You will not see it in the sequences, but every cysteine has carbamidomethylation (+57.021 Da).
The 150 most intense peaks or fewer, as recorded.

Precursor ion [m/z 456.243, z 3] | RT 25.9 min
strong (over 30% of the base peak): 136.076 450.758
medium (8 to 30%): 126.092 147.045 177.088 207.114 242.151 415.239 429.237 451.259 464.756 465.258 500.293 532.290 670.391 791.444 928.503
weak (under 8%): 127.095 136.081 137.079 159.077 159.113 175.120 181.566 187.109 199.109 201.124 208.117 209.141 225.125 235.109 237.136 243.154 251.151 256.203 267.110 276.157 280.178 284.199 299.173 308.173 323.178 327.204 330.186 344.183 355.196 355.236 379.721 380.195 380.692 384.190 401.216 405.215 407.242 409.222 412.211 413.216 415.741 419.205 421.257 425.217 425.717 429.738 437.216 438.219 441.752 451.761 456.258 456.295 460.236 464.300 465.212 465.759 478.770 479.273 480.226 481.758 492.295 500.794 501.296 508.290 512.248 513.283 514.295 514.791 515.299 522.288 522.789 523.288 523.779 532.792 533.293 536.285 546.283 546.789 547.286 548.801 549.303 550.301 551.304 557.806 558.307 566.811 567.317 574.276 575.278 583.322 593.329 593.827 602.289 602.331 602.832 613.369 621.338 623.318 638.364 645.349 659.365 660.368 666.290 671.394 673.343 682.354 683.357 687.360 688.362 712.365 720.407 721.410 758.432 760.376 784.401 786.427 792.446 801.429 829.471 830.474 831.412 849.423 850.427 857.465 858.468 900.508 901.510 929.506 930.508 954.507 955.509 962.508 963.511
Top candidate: YAK(ac)IHEK(ac)HVSA, 90%
Backbone bonds with an ion: 9 of 10
Source protein: Asparagine synthetase [glutamine-hydrolyzing] 2 (ASN2, P49090)
Organism: Saccharomyces cerevisiae
Residues the ladder does not order: S10-A11
Assigned peaks: y2 177.088, y3 276.157, y4 413.216, y4^2 207.114, y5 583.322, y6 712.365, y7 849.423, y7^2 425.217, y8 962.508, y8^2 481.758, y9^2 566.811, y10^2 602.331, b2 235.109, b3 405.215, b6 784.401, b7 954.507, b8^2 546.283, y2-H2O 159.077, y7-H2O 831.412, y9-H2O^2 557.806, y10-H2O^2 593.329, b4-H2O 500.293, b6-NH3^2 384.190, internal AK(ac)I 355.236, internal IHE 380.195, internal K(ac)HV 407.242, internal HEK(ac)-H2O 419.205, internal K(ac)IH 421.257, internal HEK(ac) 437.216, internal AK(ac)IH 492.295, internal EK(ac)HV 536.285, internal K(ac)IHE 550.301, internal HEK(ac)H 574.276, imm(K(ac)-NH3) 126.092, imm(Y) 136.076, imm(K(ac)-NH3) isotope 127.095, imm(Y) isotope 137.079, y7^2 isotope 425.717, internal HEK(ac) isotope 438.219, b4-H2O isotope 501.296, b8^2 isotope 546.789, b8^2 2nd isotope 547.286, internal K(ac)IHE isotope 551.304, y9-H2O^2 isotope 558.307, y9^2 isotope 567.317, internal HEK(ac)H isotope 575.278, y10-H2O^2 isotope 593.827, y10^2 isotope 602.832, y7 isotope 850.427, b7 isotope 955.509, y8 isotope 963.511

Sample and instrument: Species of origin: Saccharomyces cerevisiae. The sample: material: cells; medium: medium lacking leucine and uracil. Protease used: trypsin. Spectra were recorded on Orbitrap Eclipse using HCD fragmentation.